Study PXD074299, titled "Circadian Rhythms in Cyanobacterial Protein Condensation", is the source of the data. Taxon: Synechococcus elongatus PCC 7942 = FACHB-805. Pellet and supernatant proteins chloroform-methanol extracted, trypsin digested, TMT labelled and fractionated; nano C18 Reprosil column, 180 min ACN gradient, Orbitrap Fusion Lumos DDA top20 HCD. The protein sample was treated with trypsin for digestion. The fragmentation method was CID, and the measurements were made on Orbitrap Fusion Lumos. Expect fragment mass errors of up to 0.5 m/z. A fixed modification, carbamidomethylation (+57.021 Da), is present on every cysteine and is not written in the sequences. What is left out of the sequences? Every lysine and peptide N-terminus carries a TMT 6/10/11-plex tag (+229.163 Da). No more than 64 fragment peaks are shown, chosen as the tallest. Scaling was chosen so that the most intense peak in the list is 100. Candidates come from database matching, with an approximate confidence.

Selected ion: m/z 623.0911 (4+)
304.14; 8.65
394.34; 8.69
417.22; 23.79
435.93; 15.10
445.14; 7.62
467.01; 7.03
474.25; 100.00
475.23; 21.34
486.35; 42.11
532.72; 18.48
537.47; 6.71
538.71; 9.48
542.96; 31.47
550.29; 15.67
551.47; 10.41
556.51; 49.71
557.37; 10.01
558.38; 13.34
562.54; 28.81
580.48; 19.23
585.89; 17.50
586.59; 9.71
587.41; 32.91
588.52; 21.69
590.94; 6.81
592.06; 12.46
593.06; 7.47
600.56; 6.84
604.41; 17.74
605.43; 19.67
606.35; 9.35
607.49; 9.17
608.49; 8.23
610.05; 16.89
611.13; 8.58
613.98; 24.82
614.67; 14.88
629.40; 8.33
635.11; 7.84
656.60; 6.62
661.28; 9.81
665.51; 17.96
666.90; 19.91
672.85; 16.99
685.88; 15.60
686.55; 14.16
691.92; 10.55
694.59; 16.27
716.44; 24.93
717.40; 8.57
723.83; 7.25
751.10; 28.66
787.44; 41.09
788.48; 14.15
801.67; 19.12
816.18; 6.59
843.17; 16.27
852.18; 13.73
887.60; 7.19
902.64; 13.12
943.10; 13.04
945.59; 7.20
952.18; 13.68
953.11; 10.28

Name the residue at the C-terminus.
Arginine, i.e. R.

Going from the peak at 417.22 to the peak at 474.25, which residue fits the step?
The distance between the peaks is 57.03, which fits the residue mass of glycine (G), 57.02.

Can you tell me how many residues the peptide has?
A total of 22 residues.

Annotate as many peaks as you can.
y2 +ER (304.14), y3 +I (417.22), y4 +G (474.25), y5 +I (587.41), y6 +E (716.44), y9 +SAA (945.59), y10^2+ +Q (537.47), y13^2+ +NLS (694.59), y14^2+ +I (751.10), y15^2+ +T (801.67), y17^2+ +TT (902.64), b3 +AGS (445.14), b4 +L (558.38), b11^2+ (665.51), b16^2+ (887.60), b17^2+ +E (952.18), b11-18^2+ (656.60), b17-18^2+ (943.10), y7^2+ or b6^2+ (394.34), y7 or b6 (787.44), y16^2+ or b15^2+ (852.18), y4 13C (475.23), y6 13C (717.40)

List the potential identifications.
AGSLQTTTINLSQSAAEIGIER
Posterior probability: 99%

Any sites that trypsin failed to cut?
None present.

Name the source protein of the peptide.
Uncharacterized protein (Synpcc7942_2483, Q31KA6), residues 55 to 76; number of other genes with the same peptide: 2.

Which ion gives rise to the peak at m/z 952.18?
The peak at m/z 952.18 belongs to b17^2+, i.e. the first 17 residues (AGSLQTTTINLSQSAAE), charge 2+.

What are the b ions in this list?
b3, b4, b11, b16 and b17.